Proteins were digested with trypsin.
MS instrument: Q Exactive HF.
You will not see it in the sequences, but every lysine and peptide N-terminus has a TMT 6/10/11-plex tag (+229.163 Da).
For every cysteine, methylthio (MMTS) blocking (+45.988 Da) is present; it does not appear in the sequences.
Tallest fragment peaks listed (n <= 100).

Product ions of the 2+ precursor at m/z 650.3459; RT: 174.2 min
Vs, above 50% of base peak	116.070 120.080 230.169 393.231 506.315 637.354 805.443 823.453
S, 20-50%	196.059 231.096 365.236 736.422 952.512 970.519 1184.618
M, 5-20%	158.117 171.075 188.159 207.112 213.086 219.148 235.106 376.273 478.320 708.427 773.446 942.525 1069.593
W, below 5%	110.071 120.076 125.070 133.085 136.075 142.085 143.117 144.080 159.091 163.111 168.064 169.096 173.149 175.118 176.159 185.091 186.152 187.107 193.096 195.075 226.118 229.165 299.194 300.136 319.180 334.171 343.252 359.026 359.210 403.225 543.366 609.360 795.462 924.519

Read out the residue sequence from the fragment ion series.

The precursor ion (m/z 650.3459, charge 2+) has a neutral mass of 1298.677 Da.

Start at 1.007 (a proton) and follow the b series from the N-terminus:
b1 393.231: +392.224 = Y with the terminal +229.16
b2 506.315: +113.084 = L/I
b3 637.354: +131.039 = M
b4 736.422: +99.068 = V
b5 823.453: +87.031 = S
b6 970.519: +147.066 = F
b7 1069.593: +99.074 = V
b8 1184.618: +115.025 = D
From: last b ion; to: whole peptide (MH+ - H2O); difference: 97.06 = P

YIMVSFVDP is the matched peptide, and its calculated mass is 1298.678 Da. Caveat: nothing in these steps tells L from I.

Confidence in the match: almost certain
Peak annotations:
- 116.070: y1
- 120.080: immonium F
- 136.075: immonium Y
- 169.096: int. VS-H2O
- 187.107: int. VS
- 207.112: int. SF-CO
- 213.086: y2-H2O
- 230.169: cleaved tag
- 231.096: y2
- 235.106: int. SF
- 365.236: a1
- 393.231: b1
- 478.320: a2
- 506.315: b2
- 609.360: a3
- 637.354: b3
- 708.427: a4
- 736.422: b4
- 795.462: a5
- 805.443: b5-H2O
- 823.453: b5
- 942.525: a6
- 952.512: b6-H2O
- 970.519: b6
- 1069.593: b7
- 1184.618: b8